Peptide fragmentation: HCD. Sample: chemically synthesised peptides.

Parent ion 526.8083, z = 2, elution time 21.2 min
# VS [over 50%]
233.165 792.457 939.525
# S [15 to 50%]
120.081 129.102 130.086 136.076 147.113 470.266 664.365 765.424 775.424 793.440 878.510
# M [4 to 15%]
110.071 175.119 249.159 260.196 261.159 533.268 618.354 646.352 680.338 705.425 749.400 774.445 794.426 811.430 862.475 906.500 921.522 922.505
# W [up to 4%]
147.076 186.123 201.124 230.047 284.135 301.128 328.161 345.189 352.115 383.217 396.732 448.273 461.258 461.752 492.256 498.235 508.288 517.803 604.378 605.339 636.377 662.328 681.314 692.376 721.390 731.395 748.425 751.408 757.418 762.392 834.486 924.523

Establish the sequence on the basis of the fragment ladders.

The neutral mass calculated from the precursor m/z 526.8083 and charge 2+ is 1051.602 Da.

The y ladder begins at 19.018 (water plus a proton) and is read from the C-terminus:
y1 147.113: +128.095 = K
y2 260.196: +113.083 = L/I
y4 448.273: +188.077 = a gap consistent with G + M, or S + T
y5 604.378: +156.105 = R
y6 705.425: +101.047 = T
y7 792.457: +87.032 = S
y8 939.525: +147.068 = F
Step from the final y ion to the whole peptide (MH+): 113.08 = L/I

The b series is read from the N-terminus and starts from a proton (1.007):
b2 261.159: +260.152 = a gap consistent with F + L/I
b ion 605.339: +344.180 = a stretch of undetermined residues
b ion 692.376: +87.037 = S
b ion 906.500: +214.124 = a gap consistent with L/I + T
Interval from the last b ion to the full peptide (MH+ less H2O): 128.10 = K

The complement of y 260.196 lies 101.04 from b 692.376: T

We match the spectrum to IFSTRSTIK, calculated mass 1051.603 Da. Note that the steps do not separate L from I.

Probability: 99%
Interpreted peaks: 792.457 -> y7 | 939.525 -> y8 | 233.165 -> a2 | 120.081 -> immonium F | 129.102 -> y1-H2O | 147.113 -> y1 | 130.086 -> y1-NH3 | 878.510 -> a8 | 470.266 -> y8^2+ | 261.159 -> b2 | 922.505 -> y8-NH3 | 921.522 -> y8-H2O | 774.445 -> y7-H2O | 906.500 -> b8 | 705.425 -> y6 | 260.196 -> y2 | 517.803 -> parent-H2O^2+ | 396.732 -> y7^2+ | 492.256 -> FSTR internal | 345.189 -> STR internal | 605.339 -> b5 | 461.258 -> y8-H2O^2+ | 692.376 -> b6 | 448.273 -> y4 | 604.378 -> y5 | 461.752 -> y8-NH3^2+